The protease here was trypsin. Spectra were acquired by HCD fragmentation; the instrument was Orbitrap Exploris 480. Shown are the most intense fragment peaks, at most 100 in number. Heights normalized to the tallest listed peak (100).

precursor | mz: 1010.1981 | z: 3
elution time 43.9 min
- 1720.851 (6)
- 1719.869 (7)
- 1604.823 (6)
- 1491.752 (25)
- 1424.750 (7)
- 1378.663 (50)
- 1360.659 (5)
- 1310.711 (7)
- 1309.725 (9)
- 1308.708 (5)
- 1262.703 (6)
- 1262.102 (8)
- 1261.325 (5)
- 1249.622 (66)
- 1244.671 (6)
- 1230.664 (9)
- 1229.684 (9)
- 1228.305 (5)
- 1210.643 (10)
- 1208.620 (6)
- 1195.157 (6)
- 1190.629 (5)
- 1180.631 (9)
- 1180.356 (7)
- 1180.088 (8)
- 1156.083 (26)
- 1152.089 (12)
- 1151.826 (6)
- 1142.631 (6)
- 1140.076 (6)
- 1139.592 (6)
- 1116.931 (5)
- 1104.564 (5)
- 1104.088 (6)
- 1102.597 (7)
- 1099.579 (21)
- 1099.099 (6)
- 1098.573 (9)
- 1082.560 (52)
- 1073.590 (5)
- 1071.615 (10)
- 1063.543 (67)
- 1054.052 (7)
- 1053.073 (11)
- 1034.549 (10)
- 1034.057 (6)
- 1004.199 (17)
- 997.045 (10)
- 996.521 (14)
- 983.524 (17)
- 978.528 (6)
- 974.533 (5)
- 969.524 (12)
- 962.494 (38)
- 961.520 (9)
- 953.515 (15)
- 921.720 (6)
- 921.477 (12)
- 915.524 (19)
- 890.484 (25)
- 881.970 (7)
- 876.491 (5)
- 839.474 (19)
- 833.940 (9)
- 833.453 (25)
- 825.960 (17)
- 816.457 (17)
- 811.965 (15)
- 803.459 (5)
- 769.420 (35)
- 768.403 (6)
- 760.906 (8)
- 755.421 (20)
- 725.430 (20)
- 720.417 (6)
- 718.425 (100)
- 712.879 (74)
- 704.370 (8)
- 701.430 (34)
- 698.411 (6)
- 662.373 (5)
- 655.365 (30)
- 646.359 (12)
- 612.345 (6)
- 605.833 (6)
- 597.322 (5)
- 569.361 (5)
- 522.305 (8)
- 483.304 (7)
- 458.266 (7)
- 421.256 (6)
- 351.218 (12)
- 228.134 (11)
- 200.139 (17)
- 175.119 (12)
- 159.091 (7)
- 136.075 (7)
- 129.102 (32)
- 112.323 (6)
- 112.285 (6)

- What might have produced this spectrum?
  * NIVRELNNEKVDILEWTEDPVTFVR, 99%

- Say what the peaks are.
    175.119 y1
  421.256 y3
  522.305 y4
  718.425 y6
  833.453 y7
  962.494 y8
  1063.543 y9
  1249.622 y10
  1378.663 y11
  1491.752 y12
  1604.823 y13
  1719.869 y14
  228.134 b2
  483.304 b4
  612.345 b5
  725.430 b6
  839.474 b7
  953.515 b8
  1082.560 b9
  605.833 b10 2+
  1309.725 b11
  655.365 b11 2+
  1424.750 b12
  712.879 b12 2+
  769.420 b13 2+
  825.960 b14 2+
  890.484 b15 2+
  983.524 b16 2+
  1034.057 b17 2+
  1098.573 b18 2+
  1156.083 b19 2+
  1360.659 y11-H2O
  597.322 b10-NH3 2+
  646.359 b11-H2O 2+
  704.370 b12-NH3 2+
  760.906 b13-NH3 2+
  881.970 b15-NH3 2+
  200.139 a2
  1004.199 p-H2O 3+
  159.091 immonium W

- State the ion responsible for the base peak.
  The m/z 718.425 peak is y6, meaning the last 6 residues (PVTFVR), charge 1+.

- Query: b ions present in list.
  b2, b4, b5, b6, b7, b8, b9, b10, b11, b12, b13, b14, b15, b16, b17, b18 and b19.